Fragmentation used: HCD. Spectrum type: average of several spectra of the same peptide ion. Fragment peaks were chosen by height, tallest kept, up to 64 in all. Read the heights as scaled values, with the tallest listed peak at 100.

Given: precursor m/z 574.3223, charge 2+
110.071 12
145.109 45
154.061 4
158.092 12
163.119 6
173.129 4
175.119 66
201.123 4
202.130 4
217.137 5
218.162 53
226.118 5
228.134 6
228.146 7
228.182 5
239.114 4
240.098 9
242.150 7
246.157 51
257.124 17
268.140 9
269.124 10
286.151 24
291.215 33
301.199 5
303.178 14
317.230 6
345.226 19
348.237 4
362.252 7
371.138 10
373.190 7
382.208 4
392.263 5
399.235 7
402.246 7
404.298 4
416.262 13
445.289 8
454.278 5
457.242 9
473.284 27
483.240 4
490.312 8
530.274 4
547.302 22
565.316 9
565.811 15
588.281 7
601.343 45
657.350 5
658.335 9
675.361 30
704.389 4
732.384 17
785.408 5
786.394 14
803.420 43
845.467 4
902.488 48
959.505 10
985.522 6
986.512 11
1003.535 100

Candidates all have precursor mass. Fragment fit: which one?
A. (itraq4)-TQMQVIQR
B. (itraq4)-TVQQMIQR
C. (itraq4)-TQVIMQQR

B: (itraq4)-TVQQMIQR. The counts of b and y ions that match are 7 for A, 13 for B and 7 for C.

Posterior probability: 0.99
Peaks accounted for: 145.11 whole tag; 158.09 y1-NH3; 175.12 y1; 218.16 a1; 228.13 int VQ; 242.15 int IQ; 246.16 b1; 257.12 int QQ; 286.15 y2-NH3; 303.18 y2; 317.23 a2; 345.23 b2; 373.19 int QMI; 399.24 y3-NH3; 416.26 y3; 445.29 a3; 473.28 b3; 530.27 y4-NH3; 547.30 y4; 565.32 parent-H2O++; 565.81 parent-NH3++; 601.34 b4; 658.34 y5-NH3; 675.36 y5; 704.39 a5; 732.38 b5; 786.39 y6-NH3; 803.42 y6; 845.47 b6; 902.49 y7